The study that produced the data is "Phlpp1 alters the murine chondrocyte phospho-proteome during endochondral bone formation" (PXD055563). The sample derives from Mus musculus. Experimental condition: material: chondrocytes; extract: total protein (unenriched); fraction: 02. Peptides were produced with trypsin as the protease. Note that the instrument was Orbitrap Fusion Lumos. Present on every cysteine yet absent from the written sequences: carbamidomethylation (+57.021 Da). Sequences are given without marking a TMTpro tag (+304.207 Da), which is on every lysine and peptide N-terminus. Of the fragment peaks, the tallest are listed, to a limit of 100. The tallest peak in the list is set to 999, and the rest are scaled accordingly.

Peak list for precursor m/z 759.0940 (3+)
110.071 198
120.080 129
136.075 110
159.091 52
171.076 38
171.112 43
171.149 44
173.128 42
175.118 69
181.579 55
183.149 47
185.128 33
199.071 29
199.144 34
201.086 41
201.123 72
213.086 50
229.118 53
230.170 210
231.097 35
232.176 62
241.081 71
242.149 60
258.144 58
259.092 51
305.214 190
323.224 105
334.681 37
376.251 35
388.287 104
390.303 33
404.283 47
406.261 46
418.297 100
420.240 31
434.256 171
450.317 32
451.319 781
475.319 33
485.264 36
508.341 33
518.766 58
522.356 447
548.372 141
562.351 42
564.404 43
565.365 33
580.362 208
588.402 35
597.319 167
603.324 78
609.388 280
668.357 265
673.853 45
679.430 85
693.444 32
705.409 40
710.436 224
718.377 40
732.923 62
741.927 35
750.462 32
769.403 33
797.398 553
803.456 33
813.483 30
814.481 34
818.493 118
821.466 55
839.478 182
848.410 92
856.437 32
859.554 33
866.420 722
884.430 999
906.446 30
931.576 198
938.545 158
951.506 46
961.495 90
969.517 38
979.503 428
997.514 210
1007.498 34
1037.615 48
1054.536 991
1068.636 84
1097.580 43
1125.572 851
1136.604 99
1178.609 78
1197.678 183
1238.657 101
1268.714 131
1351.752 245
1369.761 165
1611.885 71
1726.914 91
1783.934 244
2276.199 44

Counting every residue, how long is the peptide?
Its length is 16 residues.

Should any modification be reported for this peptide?
No.

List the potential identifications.
EYAESIGAIVVETSAK (99%)

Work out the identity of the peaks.
| m/z | ion |
|---|---|
| 451.319 | y1 |
| 522.356 | y2 |
| 609.388 | y3 |
| 710.436 | y4 |
| 839.478 | y5 |
| 420.240 | y5++ |
| 938.545 | y6 |
| 1037.615 | y7 |
| 434.256 | b1 |
| 597.319 | b2 |
| 668.357 | b3 |
| 797.398 | b4 |
| 884.430 | b5 |
| 997.514 | b6 |
| 1054.536 | b7 |
| 1125.572 | b8 |
| 1238.657 | b9 |
| 821.466 | y5-H2O |
| 866.420 | b5-H2O |
| 979.503 | b6-H2O |
| 406.261 | a1 |
| 769.403 | a4 |
| 856.437 | a5 |
| 969.517 | a6 |
| 1097.580 | a8 |
| 171.112 | internal-IG |
| 171.149 | internal-VV-CO |
| 173.128 | internal-SI-CO |
| 185.128 | internal-AI |
| 199.144 | internal-VV |
| 201.086 | internal-AE |
| 201.123 | internal-SI |
| 213.086 | internal-ET-H2O |
| 229.118 | internal-VE |
| 231.097 | internal-ET |
| 242.149 | internal-IGA |
| 258.144 | internal-SIG |
| 136.075 | immonium Y |
| 305.214 | intact tag |
Probably co-isolated: DATLLIHEATLEDGLEEEAVEK, 4+, precursor 759.16. Ions: y2 580.362, y3 679.430, b4 705.409, y4 750.462, b5 818.493, b6 931.576, b7 1068.636, b8 1197.678, b9 1268.714, b10 1369.761, b12 1611.885, b13 1726.914, b14 1783.934